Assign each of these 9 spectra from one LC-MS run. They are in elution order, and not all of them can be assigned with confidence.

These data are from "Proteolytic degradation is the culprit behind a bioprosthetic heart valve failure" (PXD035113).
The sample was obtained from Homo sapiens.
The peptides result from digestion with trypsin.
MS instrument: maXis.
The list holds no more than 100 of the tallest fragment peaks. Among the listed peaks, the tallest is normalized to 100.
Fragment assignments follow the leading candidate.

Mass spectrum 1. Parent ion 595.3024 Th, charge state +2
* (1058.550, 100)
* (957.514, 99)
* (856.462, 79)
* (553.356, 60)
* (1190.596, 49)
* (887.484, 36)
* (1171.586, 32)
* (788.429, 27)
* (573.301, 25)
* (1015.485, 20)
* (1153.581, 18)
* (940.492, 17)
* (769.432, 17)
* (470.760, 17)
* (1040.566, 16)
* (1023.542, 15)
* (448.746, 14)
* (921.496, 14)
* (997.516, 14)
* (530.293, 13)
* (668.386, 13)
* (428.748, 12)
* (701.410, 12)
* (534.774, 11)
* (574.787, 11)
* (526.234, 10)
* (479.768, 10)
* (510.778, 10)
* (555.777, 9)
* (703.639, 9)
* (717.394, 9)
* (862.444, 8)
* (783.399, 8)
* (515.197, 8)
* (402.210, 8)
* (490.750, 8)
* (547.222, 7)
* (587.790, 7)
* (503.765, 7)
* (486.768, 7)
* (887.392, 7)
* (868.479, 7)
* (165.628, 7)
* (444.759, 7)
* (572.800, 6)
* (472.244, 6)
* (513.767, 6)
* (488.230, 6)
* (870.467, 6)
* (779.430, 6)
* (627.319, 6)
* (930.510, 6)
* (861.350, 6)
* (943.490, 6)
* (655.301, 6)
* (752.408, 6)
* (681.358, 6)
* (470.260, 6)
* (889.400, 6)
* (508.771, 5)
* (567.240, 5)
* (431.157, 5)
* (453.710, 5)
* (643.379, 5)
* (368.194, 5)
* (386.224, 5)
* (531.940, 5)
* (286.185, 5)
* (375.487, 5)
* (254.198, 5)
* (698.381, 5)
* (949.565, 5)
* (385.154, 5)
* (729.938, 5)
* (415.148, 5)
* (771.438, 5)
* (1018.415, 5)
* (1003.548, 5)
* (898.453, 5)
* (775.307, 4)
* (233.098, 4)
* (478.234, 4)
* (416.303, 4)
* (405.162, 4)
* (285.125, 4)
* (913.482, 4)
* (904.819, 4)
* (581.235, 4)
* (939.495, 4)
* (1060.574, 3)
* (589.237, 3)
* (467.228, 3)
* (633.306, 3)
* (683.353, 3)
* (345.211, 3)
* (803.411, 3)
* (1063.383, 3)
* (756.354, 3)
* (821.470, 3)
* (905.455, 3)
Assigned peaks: 416.303 (y3), 553.356 (y4), 668.386 (y5), 769.432 (y6), 856.462 (y7), 957.514 (y8), 1058.550 (y9), 233.098 (b2), 887.392 (b8), 1015.485 (b9), 286.185 (y2-NH3), 752.408 (y6-NH3), 939.495 (y8-H2O), 940.492 (y8-NH3), 470.260 (y8-H2O++), 1040.566 (y9-H2O), 405.162 (int(TSTD)), 467.228 (int(TDHL))
Best match: MTTSTDHLKR (prob. 0.99)

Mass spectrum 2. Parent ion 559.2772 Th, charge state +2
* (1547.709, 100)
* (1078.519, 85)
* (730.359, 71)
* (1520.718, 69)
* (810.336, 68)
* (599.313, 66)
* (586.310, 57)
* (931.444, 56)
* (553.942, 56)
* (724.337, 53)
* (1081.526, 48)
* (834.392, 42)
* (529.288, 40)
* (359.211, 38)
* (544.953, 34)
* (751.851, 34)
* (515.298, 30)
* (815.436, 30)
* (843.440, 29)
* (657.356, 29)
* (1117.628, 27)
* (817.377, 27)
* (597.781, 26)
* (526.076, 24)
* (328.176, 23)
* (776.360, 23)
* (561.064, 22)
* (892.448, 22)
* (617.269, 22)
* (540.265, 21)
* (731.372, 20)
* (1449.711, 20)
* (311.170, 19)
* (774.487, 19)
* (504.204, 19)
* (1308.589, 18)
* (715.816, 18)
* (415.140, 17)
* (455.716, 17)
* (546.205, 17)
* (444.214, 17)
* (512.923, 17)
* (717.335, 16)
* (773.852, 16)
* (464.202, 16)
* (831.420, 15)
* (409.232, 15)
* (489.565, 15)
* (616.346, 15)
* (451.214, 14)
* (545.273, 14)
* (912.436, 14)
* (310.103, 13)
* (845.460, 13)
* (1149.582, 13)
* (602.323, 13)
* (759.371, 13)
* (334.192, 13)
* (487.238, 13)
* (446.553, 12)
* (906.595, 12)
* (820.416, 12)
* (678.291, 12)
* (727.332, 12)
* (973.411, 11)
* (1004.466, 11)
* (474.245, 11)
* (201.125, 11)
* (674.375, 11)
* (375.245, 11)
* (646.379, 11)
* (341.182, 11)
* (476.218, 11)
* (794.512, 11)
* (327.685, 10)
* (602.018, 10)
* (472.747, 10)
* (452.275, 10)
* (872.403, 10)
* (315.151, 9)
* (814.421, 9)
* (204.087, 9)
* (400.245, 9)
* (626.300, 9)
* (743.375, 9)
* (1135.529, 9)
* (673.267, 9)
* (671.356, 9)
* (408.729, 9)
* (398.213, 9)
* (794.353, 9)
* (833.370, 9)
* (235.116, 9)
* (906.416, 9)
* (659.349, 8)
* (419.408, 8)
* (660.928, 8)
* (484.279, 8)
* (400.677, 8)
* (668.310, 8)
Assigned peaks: no assignments
Best match: unassigned

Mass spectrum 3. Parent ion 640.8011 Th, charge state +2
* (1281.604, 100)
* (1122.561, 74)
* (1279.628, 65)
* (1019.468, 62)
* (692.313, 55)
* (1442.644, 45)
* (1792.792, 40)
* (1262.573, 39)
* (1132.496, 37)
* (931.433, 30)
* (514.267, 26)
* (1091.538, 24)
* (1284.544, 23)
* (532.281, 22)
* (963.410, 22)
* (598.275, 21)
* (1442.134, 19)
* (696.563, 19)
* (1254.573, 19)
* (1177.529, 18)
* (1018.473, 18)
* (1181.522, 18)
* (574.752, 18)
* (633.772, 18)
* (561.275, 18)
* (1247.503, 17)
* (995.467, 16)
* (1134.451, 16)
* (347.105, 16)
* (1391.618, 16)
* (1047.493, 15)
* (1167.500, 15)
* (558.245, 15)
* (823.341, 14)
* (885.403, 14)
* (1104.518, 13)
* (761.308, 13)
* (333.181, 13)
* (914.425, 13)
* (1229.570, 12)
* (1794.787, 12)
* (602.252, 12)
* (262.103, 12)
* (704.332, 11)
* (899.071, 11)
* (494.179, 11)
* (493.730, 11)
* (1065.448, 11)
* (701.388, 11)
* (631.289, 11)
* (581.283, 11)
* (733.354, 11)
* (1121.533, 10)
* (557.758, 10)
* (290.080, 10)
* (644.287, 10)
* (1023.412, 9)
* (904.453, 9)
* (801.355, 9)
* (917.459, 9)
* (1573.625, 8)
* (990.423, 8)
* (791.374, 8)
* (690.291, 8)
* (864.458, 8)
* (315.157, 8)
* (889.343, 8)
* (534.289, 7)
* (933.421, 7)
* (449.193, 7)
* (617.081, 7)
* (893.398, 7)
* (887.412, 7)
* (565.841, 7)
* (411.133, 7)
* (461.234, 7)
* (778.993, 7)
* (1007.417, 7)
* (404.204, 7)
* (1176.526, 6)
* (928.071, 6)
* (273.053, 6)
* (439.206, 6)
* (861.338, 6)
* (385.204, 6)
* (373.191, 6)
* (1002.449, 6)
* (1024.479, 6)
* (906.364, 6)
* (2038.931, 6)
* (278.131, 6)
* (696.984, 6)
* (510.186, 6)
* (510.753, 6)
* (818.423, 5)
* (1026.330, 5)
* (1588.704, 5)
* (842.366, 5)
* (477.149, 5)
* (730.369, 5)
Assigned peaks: 333.181 (y3), 532.281 (y5), 692.313 (y6), 461.234 (b4), 514.267 (y5-H2O)
Best match: AEFIQC[+57.0215]QAEGK (prob. 0.40); else NFSDNQLQEGK as its M+1 isotope (prob. 0.20)
More than one sequence is compatible with the scan.

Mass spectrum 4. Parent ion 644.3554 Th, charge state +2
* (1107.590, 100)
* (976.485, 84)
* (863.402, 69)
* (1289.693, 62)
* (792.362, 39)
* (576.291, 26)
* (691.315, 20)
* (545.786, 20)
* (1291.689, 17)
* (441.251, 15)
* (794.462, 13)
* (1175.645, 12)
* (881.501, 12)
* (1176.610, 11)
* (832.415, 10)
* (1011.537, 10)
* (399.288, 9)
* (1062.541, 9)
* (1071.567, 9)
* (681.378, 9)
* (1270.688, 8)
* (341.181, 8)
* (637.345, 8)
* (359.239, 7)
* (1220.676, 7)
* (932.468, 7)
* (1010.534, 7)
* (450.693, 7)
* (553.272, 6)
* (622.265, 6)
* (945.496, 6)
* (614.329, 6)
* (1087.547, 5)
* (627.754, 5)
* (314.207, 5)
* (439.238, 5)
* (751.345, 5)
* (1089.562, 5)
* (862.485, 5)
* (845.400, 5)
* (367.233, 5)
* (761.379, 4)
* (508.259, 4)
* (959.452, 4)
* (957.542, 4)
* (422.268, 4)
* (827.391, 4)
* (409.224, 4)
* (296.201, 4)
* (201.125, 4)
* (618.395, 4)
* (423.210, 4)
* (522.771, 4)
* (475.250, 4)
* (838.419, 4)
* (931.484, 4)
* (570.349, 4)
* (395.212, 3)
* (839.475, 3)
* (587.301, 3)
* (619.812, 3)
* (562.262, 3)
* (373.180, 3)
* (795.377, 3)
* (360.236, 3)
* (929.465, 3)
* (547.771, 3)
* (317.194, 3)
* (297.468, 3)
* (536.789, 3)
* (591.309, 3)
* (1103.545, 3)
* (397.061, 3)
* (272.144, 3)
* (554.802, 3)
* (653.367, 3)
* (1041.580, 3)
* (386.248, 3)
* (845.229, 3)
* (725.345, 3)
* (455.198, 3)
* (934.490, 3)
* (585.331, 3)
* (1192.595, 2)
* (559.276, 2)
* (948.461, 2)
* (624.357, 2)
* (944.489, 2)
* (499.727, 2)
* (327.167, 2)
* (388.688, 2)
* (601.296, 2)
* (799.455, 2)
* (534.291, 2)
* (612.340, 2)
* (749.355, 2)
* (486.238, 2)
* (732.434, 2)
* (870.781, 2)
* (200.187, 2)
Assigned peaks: no assignments
Best match: unknown
Several fragments fit a peptide of similar m/z: LSIIATDHTYR, charge 2, m/z 645.35; its peaks: 201.125 (b2), 314.207 (b3), 576.291 (y4), 691.315 (y5), 792.362 (y6), 863.402 (y7), 976.485 (y8), 1089.562 (y9)

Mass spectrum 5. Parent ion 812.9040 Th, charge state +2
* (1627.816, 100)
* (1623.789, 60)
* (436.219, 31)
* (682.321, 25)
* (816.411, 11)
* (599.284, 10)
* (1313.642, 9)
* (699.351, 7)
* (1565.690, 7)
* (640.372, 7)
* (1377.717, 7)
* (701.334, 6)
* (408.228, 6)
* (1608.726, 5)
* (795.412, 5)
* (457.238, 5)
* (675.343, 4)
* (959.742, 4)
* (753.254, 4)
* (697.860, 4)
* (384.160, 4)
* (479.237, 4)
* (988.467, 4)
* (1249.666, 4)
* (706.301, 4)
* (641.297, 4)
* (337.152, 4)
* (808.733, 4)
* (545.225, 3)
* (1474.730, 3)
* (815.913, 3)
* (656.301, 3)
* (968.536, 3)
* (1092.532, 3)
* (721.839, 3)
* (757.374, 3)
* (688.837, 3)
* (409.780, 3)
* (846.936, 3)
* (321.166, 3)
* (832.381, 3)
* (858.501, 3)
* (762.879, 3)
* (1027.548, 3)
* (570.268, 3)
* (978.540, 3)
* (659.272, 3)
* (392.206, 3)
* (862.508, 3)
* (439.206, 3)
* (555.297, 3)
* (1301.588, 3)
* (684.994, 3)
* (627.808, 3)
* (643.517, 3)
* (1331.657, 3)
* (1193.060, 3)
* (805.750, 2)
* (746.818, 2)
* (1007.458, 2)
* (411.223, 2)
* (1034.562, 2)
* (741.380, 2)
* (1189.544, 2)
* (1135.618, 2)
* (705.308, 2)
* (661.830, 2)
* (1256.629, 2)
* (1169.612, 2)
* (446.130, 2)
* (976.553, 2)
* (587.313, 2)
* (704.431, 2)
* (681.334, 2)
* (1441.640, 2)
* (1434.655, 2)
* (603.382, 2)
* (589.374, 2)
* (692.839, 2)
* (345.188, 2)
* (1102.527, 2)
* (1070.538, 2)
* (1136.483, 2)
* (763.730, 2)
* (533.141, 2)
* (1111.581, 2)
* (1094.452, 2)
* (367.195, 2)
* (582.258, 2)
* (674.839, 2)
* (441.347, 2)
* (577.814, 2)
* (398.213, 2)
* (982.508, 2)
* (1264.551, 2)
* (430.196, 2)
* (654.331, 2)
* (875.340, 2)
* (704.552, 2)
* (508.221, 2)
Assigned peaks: no assignments
Best match: no reliable match

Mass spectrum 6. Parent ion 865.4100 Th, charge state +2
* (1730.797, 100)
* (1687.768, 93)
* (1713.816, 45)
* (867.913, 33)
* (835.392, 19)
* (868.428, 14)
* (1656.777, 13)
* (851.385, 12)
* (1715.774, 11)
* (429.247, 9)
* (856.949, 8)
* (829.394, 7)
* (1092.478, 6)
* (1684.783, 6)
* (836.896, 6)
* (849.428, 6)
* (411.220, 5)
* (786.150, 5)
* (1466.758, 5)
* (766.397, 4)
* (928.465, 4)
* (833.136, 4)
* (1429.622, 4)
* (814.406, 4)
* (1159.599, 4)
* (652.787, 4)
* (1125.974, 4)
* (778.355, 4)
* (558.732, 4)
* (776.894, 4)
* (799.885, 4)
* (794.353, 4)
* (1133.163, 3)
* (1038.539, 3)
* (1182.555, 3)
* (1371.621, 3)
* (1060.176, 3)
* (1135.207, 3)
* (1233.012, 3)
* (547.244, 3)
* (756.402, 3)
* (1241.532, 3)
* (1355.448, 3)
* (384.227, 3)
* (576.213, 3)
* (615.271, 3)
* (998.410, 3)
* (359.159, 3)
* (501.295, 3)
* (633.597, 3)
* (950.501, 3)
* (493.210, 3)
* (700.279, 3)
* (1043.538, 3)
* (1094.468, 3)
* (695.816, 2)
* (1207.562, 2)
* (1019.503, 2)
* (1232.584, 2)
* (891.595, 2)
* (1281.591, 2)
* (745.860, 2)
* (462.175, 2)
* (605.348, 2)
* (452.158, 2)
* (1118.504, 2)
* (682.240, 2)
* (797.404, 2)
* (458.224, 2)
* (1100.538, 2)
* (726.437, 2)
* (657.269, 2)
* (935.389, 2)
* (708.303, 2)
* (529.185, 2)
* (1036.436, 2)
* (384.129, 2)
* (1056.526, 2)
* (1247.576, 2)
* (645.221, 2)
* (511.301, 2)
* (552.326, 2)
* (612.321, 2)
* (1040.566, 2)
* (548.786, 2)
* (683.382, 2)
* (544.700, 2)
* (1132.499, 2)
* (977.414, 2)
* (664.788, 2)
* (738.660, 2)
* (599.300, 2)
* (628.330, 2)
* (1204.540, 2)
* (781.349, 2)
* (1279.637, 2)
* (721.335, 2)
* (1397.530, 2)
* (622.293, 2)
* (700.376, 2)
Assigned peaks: no assignments
Best match: no reliable match

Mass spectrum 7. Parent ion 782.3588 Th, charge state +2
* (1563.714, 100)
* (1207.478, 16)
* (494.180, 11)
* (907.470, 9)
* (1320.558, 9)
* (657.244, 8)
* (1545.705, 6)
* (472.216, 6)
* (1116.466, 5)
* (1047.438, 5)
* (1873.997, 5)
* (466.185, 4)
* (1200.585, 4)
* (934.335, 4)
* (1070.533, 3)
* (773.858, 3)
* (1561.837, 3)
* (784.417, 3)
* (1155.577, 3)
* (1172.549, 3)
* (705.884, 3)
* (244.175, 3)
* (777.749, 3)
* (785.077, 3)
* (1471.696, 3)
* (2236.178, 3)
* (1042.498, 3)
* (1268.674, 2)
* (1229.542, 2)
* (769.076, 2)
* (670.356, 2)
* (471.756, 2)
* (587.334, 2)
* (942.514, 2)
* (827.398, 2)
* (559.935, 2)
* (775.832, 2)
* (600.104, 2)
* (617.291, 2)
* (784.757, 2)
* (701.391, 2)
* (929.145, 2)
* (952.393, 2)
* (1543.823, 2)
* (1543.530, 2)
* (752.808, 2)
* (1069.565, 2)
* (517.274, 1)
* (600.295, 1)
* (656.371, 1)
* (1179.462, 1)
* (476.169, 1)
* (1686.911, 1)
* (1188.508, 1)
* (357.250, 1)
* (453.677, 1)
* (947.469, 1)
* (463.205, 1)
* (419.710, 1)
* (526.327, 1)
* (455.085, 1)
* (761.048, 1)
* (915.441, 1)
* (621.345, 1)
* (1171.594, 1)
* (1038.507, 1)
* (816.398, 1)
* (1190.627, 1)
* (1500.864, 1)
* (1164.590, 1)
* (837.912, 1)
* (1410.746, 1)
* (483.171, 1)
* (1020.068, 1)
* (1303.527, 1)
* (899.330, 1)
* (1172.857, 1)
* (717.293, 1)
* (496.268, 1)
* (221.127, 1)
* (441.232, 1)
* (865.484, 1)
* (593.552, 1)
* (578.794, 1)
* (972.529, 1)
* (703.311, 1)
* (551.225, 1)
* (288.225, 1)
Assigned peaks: no assignments
Best match: unassigned

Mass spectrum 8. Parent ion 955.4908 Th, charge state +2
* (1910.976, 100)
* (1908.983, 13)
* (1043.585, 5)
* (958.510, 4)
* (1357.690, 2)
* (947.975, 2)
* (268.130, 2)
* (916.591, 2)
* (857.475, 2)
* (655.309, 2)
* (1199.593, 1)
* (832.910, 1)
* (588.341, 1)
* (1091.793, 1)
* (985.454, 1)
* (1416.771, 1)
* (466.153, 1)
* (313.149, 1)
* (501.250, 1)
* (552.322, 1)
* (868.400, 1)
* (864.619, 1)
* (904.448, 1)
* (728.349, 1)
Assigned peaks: no assignments
Best match: unassigned

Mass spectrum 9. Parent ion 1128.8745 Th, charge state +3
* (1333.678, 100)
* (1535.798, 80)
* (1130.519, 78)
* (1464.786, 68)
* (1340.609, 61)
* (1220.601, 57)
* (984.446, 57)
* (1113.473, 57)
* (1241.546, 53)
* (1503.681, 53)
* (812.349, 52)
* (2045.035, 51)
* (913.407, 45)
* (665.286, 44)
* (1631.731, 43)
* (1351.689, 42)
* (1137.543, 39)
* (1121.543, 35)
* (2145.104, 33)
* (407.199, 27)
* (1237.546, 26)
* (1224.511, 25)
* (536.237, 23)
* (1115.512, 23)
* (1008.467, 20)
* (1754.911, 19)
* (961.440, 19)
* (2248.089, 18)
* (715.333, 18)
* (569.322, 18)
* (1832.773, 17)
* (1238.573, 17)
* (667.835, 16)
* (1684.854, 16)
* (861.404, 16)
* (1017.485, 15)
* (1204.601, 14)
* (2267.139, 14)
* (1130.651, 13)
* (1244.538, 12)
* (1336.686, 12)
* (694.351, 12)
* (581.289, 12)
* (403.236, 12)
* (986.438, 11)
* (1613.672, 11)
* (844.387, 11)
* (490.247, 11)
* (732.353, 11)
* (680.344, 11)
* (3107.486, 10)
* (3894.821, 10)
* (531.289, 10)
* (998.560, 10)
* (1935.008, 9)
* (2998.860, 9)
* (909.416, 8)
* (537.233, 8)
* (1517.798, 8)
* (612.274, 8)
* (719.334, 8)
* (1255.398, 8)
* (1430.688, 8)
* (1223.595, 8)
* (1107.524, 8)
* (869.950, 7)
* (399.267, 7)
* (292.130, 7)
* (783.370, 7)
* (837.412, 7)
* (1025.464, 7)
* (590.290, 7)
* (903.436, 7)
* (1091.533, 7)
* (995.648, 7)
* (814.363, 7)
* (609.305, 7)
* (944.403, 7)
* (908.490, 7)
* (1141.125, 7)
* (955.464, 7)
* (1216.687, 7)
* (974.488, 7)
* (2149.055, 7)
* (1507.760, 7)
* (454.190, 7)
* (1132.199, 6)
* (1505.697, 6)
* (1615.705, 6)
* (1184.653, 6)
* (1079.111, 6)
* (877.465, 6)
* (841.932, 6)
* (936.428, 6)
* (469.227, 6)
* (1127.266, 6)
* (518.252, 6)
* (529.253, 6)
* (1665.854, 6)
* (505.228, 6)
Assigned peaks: 407.199 (y3), 536.237 (y4), 665.286 (y5), 812.349 (y6), 913.407 (y7), 984.446 (y8), 1113.473 (y9), 1241.546 (y10), 1340.609 (y11), 1503.681 (y12), 1631.731 (y13), 1017.485 (y17++), 2248.089 (y19), 505.228 (b4), 732.353 (b6), 861.404 (b7), 1137.543 (b9), 1238.573 (b10), 1351.689 (b11), 1464.786 (b12), 1535.798 (b13), 2045.035 (b17), 1224.511 (y10-NH3), 612.274 (y10-H2O++), 1832.773 (y15-NH3), 1008.467 (y17-H2O++), 3107.486 (y26-NH3), 715.333 (b6-NH3), 844.387 (b7-NH3), 1220.601 (b10-H2O), 1333.678 (b11-H2O), 1517.798 (b13-H2O), 1665.854 (b14-NH3), 292.130 (int(QY)), 403.236 (int(IAFA))
Best match: FIEDNIEYITIIAFAQYVQEATFEEMEK (prob. 0.99)